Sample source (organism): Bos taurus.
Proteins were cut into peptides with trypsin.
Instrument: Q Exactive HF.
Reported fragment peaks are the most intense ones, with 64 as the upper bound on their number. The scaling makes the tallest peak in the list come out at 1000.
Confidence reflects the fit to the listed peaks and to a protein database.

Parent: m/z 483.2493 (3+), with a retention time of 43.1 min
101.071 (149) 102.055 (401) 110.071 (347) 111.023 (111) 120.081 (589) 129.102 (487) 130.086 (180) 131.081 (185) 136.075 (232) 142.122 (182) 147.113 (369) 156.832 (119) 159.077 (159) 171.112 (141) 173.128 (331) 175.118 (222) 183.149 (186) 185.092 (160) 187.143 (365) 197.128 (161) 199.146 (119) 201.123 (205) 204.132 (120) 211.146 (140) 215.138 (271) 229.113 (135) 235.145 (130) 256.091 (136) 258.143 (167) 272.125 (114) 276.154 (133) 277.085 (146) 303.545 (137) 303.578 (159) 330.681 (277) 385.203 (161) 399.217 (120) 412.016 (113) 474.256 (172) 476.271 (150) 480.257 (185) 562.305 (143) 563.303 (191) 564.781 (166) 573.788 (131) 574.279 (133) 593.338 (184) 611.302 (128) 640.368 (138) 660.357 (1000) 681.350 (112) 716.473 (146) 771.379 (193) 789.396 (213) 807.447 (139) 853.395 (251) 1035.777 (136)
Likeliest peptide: ITSPLM[Oxidation]EPSSIEK
How sure: 99%
Calculated monoisotopic mass: 1446.7276 Da
Share of listed intensity explained: 42%
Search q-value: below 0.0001
Species: Bos taurus
Precursor neutral mass: 1446.726 Da
Fragment ions:
m/z 147.113: y1
m/z 276.154: y2
m/z 476.271: y4
m/z 563.303: y5
m/z 660.357: y6
m/z 330.681: y6^2+
m/z 789.396: y7
m/z 573.788: y10^2+
m/z 215.138: b2
m/z 129.102: y1-18
m/z 130.086: y1-17
m/z 258.143: y2-18
m/z 771.379: y7-18
m/z 564.781: y10-18^2+
m/z 197.128: b2-18
m/z 187.143: a2
m/z 272.125: internal PSS
m/z 102.055: immonium E